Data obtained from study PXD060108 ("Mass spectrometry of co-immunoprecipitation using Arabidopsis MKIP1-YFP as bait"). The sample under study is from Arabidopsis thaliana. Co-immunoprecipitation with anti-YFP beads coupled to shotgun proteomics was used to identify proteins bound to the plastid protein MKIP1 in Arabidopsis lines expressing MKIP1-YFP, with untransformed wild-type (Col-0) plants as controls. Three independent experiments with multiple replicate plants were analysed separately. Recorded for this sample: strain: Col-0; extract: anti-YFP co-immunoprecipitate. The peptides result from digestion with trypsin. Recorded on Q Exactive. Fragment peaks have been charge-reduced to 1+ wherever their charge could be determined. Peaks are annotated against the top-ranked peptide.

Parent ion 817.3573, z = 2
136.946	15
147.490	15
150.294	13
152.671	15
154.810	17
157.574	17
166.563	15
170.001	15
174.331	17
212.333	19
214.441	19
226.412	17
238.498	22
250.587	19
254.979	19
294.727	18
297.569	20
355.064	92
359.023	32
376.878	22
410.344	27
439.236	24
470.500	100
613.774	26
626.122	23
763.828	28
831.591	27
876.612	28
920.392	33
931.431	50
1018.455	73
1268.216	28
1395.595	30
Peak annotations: 931.431 y9, 1018.455 y10
Assignment: EEEEVSPAADETEAK
P(correct): 0.60
Other contenders: none close